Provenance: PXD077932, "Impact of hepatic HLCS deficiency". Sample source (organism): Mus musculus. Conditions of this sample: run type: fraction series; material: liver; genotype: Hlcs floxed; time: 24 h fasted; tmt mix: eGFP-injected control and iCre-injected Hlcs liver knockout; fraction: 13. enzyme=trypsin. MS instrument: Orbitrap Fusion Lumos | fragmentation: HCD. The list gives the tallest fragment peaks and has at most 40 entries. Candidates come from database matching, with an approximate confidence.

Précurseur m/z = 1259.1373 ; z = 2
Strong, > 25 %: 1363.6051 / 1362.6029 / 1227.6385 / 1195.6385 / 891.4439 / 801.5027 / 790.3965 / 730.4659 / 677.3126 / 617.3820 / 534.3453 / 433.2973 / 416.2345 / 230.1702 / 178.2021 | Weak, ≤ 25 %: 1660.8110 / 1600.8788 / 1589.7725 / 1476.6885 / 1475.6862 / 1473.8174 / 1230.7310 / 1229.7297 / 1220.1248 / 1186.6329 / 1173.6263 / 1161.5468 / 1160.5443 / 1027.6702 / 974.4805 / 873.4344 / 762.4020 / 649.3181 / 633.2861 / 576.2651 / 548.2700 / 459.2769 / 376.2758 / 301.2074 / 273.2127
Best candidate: [TMT6plex]-ADC[Carbamidomethyl]TITM[Oxidation]ADSDLLALM[Oxidation]TGK[TMT6plex] (confident, 99%)
Chemical formula: C99[13C]8H183N23[15N]2O37S3; Bonds covered: 9 of 18; Protein: Sterol carrier protein 2 (Scp2, P32020); Position in protein: 493-511; Species: Mus musculus; Order not fixed by the main ion series: M7-M16
Explained peaks: 416.2345 b2, 230.1702 cleaved tag, 677.3126 b4, 790.3965 b5, 617.3820 y4-CH4SO, 433.2973 y2, 534.3453 y3, 1363.6051 b11-CH4SO M+1, 1362.6029 b11-CH4SO, 891.4439 b6, 801.5027 y6-CH4SO, 730.4659 y5-CH4SO, 762.4020 a5, 649.3181 a4, 576.2651 b3, 1161.5468 b9-CH4SO M+1, 1027.6702 y8-CH4SO, 1160.5443 b9-CH4SO, 376.2758 y1, 1230.7310 y10-CH4SO M+1, 301.2074 b1, 1476.6885 b12-CH4SO M+1, 974.4805 b7-CH4SO, 1229.7297 y10-CH4SO, 1475.6862 b12-CH4SO, 548.2700 a3, 873.4344 b6-H2O, 273.2127 a1